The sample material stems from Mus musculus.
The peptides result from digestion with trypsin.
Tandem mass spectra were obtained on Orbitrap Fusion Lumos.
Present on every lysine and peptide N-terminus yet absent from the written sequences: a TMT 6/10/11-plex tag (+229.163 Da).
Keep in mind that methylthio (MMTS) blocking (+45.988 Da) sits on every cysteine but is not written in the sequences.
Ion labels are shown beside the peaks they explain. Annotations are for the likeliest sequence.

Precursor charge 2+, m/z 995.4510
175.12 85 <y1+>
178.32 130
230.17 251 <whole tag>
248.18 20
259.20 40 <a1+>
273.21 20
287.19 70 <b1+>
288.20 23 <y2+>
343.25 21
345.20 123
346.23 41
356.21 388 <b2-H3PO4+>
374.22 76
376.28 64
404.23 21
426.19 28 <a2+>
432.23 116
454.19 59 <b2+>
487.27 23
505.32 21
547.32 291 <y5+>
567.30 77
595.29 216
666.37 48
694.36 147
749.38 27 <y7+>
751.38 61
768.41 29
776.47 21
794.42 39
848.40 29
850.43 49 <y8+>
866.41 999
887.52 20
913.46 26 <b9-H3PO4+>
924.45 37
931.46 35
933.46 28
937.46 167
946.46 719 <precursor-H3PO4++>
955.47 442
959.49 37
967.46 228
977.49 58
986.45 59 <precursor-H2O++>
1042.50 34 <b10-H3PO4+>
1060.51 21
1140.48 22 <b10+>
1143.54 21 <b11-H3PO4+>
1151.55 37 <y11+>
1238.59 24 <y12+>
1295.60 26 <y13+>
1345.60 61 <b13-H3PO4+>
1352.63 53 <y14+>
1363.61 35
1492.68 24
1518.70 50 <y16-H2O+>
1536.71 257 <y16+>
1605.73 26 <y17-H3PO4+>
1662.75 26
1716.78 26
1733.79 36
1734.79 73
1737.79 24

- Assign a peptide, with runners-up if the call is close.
  GS(ph)PSGGSTAETSDTASIR
Certainty: 99%

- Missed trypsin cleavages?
  No, none.

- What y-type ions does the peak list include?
  y1, y2, y5, y7, y8, y11, y12, y13, y14 and y16.

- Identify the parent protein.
  NHS-like protein 3 (Nhsl3, A2A7S8), residues 401 to 418.

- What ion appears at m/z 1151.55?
  At m/z 1151.55 the ion is y11+, which denotes the last 11 residues (TAETSDTASIR), charge 1+.